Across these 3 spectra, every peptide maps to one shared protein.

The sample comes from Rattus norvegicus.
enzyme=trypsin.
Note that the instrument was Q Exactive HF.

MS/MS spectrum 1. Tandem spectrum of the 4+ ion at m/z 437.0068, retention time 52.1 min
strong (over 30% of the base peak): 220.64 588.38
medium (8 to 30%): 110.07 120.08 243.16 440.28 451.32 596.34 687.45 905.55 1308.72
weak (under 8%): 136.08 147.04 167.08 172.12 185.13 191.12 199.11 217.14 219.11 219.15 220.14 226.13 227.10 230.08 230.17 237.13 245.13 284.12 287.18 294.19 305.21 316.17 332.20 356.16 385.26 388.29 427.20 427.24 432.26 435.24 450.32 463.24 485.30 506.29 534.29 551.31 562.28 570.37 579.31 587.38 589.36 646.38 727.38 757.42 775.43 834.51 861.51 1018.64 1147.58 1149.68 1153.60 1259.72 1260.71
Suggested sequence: (tmtpro)-YQMLAFVHK(tmtpro) (prob. 0.99)
Peak annotations: [(110.07, "imm(H)"), (120.08, "imm(F)"), (136.08, "imm(Y)"), (185.13, "int. LA"), (191.12, "int. AF-CO"), (217.14, "int. ML-CO"), (219.11, "int. AF"), (237.13, "int. VH"), (245.13, "int. ML"), (305.21, "tag ion"), (316.17, "int. MLA"), (332.20, "int. LAF"), (440.28, "a1"), (451.32, "y1"), (463.24, "int. MLAF"), (570.37, "y2-H2O"), (579.31, "b2-NH3"), (588.38, "y2"), (596.34, "b2"), (687.45, "y3"), (727.38, "b3"), (834.51, "y4"), (905.55, "y5"), (1018.64, "y6"), (1149.68, "y7"), (1260.71, "y8-NH3")]

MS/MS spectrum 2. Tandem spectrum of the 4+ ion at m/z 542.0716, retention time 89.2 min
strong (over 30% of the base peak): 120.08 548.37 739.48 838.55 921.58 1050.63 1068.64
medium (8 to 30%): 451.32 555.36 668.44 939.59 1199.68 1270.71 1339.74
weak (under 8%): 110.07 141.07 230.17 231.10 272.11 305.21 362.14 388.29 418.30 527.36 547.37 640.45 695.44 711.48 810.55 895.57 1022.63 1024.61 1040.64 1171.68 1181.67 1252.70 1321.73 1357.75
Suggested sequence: (tmtpro)-IHLAVTEMASLFPK(tmtpro) (prob. 0.99)
Peak annotations: [(110.07, "imm(H)"), (120.08, "imm(F)"), (231.10, "int. TE"), (305.21, "tag ion"), (362.14, "int. TEM"), (418.30, "b1"), (451.32, "y1"), (527.36, "a2"), (548.37, "y2"), (555.36, "b2"), (640.45, "a3"), (668.44, "b3"), (695.44, "y3"), (711.48, "a4"), (739.48, "b4"), (810.55, "a5"), (838.55, "b5"), (921.58, "b6-H2O"), (939.59, "b6"), (1040.64, "a7"), (1050.63, "b7-H2O"), (1068.64, "b7"), (1171.68, "a8"), (1181.67, "b8-H2O"), (1199.68, "b8"), (1252.70, "b9-H2O"), (1270.71, "b9"), (1339.74, "b10-H2O"), (1357.75, "b10")]

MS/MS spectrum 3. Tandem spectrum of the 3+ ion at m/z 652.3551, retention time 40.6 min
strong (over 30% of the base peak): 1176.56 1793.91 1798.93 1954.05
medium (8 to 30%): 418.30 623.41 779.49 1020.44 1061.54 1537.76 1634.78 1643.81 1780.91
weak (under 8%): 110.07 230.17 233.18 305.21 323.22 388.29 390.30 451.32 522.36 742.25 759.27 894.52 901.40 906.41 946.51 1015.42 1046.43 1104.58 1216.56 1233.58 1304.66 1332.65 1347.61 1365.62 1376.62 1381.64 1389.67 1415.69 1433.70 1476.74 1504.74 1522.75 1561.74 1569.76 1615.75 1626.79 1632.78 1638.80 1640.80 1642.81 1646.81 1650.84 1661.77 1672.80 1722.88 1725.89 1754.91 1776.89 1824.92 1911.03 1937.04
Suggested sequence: (tmtpro)-LPC(cam)RDDDGVTAK(tmtpro) (prob. 0.99)
Peak annotations: [(305.21, "tag ion"), (390.30, "a1"), (418.30, "b1"), (451.32, "y1"), (522.36, "y2"), (623.41, "y3"), (759.27, "int. PC(cam)RDDD"), (779.49, "y5"), (894.52, "y6"), (946.51, "b5"), (1061.54, "b6"), (1176.56, "b7"), (1216.56, "b8-NH3"), (1233.58, "b8"), (1304.66, "a9"), (1332.65, "b9"), (1415.69, "b10-H2O"), (1433.70, "b10"), (1476.74, "a11"), (1504.74, "b11"), (1537.76, "y11")]

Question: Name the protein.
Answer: ARF GTPase-activating protein GIT1 (Git1, Q9Z272).

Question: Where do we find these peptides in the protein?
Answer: YQMLAFVHK (111-119), LPCRDDDGVTAK (120-131), IHLAVTEMASLFPK (687-700).

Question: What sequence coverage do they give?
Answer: That is 35 of 770 residues, so 5%.